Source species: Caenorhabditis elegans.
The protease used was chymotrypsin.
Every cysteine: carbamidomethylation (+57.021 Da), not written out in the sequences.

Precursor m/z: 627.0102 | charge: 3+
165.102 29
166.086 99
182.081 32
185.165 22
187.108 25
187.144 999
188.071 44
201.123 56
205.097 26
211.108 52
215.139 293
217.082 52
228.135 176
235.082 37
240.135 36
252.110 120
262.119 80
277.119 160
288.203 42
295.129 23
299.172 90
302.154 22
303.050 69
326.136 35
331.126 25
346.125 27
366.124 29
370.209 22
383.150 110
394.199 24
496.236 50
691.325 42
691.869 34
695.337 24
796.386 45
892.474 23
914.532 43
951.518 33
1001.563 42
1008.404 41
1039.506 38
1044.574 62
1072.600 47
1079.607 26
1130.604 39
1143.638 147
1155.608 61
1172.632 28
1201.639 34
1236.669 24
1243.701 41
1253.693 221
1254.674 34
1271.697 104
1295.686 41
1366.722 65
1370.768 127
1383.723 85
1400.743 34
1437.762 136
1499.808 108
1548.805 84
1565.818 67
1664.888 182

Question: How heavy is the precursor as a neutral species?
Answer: 1878.009 Da, calculated as (m/z − 1.00728) × 3.

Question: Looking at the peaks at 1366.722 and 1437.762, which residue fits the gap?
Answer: The residue mass of alanine (A) is 71.037, which matches the gap of 71.040.

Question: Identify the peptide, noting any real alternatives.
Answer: TIVQAASEKKDKSVVEF
Confidence in the match: 0.99

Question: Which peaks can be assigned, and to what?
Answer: 166.09 -> y1, 187.11 -> int SV, 187.14 -> a2, 215.14 -> b2, 217.08 -> int SE, 228.14 -> int VQ, 277.12 -> y2-H2O, 295.13 -> y2, 299.17 -> int VQA, 370.21 -> int VQAA, 394.20 -> y3, 951.52 -> y8, 1079.61 -> y9, 1295.69 -> y11, 1366.72 -> y12, 1437.76 -> y13, 1548.81 -> y14-NH3, 1565.82 -> y14, 1664.89 -> y15

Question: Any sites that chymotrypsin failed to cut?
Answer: It has none.

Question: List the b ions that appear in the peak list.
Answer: b2.

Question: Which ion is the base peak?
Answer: m/z 187.144, ion a2, the first 2 residues (TI), charge 1+, minus CO.